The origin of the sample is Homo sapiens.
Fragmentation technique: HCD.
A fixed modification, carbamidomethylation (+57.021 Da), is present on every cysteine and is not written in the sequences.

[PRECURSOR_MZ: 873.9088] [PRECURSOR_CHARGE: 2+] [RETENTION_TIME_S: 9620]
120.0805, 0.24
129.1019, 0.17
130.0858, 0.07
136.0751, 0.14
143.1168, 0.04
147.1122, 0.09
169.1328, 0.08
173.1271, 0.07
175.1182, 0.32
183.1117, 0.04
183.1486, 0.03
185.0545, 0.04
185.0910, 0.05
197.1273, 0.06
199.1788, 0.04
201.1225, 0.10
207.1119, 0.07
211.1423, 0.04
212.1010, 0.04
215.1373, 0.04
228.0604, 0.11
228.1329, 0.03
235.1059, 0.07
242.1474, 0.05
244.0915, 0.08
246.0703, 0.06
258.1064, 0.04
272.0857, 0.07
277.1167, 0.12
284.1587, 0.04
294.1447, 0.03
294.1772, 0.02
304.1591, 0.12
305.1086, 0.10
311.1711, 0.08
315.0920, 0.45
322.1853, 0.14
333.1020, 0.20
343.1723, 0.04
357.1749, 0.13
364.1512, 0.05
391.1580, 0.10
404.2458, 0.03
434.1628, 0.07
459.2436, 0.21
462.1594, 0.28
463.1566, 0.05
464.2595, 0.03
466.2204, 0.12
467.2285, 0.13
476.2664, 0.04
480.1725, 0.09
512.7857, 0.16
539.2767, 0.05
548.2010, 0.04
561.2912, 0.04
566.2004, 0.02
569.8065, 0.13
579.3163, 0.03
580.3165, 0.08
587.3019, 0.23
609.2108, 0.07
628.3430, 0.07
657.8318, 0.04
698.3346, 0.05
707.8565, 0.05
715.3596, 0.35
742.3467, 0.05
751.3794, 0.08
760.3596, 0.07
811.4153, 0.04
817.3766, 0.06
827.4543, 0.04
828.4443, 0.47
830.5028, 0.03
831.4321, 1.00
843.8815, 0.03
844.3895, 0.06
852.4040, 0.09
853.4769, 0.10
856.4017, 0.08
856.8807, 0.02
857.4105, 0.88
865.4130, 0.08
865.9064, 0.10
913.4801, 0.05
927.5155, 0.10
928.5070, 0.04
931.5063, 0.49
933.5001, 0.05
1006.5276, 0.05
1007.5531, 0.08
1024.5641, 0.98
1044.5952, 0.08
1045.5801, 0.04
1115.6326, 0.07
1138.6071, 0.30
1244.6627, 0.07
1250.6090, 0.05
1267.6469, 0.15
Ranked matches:
1. [+43.0058]-SDSFENPVLQQHFR 99%
Chemical formula: C76H111N23O25
Monoisotopic mass: 1745.8121 Da
Mass error: -5.2 ppm
Intensity explained: 51%
Taxon: Homo sapiens
Precursor neutral mass: 1745.803 Da
Order taken from the database: S1-D2
Matched peaks:
  120.0805 immonium F
  169.1328 int PV-28
  175.1182 y1
  197.1273 int PV
  207.1119 int SF-28
  212.1010 int NP
  228.0604 b2-18
  235.1059 int SF
  242.1474 int LQ
  244.0915 int EN
  246.0703 b2
  277.1167 int FE
  305.1086 a3
  311.1711 int NPV
  315.0920 b3-18
  322.1853 y2
  333.1020 b3
  364.1512 int SFE
  391.1580 int FEN
  459.2436 y3
  462.1594 b4-18
  464.2595 y7^2+
  480.1725 b4
  512.7857 y8^2+
  561.2912 y9-17^2+
  569.8065 y9^2+
  587.3019 y4
  609.2108 b5
  698.3346 y5-17
  707.8565 y11^2+
  715.3596 y5
  751.3794 y12^2+
  811.4153 y6-17
  828.4443 y6
  927.5155 y7
  1024.5641 y8
  1138.6071 y9
  1267.6469 y10